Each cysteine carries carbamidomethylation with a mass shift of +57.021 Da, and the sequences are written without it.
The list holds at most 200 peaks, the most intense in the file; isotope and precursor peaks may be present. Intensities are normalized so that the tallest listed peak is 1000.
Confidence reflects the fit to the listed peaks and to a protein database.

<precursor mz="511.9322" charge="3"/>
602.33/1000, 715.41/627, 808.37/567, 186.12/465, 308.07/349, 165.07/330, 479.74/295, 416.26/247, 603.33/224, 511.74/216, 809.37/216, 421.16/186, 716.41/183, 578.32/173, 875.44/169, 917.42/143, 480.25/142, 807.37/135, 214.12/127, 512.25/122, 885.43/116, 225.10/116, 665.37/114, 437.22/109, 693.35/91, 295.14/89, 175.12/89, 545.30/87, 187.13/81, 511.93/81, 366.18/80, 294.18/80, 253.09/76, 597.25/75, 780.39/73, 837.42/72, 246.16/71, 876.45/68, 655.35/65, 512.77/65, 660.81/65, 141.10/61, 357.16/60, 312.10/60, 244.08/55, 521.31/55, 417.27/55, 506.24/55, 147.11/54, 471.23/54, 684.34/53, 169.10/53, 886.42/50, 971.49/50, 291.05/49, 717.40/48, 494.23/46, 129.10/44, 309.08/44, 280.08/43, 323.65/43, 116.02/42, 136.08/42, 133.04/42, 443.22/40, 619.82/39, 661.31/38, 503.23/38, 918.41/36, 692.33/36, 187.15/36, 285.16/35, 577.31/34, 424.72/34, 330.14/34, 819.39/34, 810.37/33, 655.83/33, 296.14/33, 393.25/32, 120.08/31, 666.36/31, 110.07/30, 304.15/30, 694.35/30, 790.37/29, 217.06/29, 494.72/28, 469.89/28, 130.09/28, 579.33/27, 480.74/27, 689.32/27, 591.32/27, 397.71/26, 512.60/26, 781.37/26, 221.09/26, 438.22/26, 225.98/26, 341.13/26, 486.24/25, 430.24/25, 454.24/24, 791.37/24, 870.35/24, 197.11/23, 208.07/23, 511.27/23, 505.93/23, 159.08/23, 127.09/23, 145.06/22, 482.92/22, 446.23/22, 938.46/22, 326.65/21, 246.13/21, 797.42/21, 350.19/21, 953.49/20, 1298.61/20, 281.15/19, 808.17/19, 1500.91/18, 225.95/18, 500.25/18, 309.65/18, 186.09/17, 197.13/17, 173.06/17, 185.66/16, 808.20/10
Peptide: SHAGPLSSLDHASVR
Probability correct: 75%
Also possible: something else (confidence 25%)
Ion assignments: b2 225.10, y1 175.12, y7-NH3 780.39, y13^2+ 655.35, y6 684.34, y9 971.49, y12^2+ 619.82, y5^2+ 285.16, b3 296.14, H immonium 110.07, y11^2+ 591.32, y9^2+ 486.24, a2 197.11, prec-H2O^3+ 505.93, y14^3+ 482.92, y7 797.42, y9-H2O 953.49

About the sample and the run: Taxonomy: Scophthalmus maximus. Conditions of this sample: material: liver lipid droplets; time: 48 hours post-injection; treatment: PBS injection (control). Digestion protease: trypsin. Instrument used: Q Exactive HF. Fragmentation used: HCD.